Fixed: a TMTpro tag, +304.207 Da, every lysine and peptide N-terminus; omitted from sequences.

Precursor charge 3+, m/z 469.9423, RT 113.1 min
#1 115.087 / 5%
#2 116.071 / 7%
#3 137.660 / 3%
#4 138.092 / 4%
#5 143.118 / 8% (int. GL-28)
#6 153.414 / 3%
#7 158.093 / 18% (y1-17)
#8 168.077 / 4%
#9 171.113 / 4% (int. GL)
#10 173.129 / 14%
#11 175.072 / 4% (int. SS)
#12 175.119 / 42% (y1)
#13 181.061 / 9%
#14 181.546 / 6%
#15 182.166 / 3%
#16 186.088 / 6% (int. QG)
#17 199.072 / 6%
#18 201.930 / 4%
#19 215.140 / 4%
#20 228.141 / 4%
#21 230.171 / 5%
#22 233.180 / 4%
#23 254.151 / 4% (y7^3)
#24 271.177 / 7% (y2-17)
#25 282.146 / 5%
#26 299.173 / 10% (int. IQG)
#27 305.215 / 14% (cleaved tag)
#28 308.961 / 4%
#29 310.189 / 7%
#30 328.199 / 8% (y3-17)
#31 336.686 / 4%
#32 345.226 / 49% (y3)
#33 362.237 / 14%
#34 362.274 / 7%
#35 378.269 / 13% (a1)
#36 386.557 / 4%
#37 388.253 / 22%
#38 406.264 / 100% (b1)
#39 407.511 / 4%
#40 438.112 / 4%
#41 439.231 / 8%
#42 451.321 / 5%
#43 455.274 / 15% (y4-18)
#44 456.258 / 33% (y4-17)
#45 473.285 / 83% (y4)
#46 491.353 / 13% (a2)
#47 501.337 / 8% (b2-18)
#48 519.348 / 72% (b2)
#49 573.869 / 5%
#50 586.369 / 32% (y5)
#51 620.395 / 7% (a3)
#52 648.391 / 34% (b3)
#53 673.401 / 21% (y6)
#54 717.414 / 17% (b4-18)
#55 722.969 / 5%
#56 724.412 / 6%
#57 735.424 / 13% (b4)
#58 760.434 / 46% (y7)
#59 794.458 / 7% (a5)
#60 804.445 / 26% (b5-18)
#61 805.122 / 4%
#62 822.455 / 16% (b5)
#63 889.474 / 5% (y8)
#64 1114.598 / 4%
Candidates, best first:
* TLESSIQGLR 0.99
PTMs: only the fixed ones | Calculated monoisotopic mass: 1406.8054 Da | Mass error: -0.2 ppm | Matched intensity: 79% | Bond coverage: 8 of 9 | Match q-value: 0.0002 | Measured neutral mass: 1406.805 Da

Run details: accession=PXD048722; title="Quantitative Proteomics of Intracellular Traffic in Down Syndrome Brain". The material is from Mus musculus. Recorded for this sample: strain: Ts65Dn x B6C3F1 offspring; material: cerebral cortex synaptic fraction; extract: Triton-insoluble synaptic fraction. Digestion protease: trypsin. Data were collected on Orbitrap Fusion.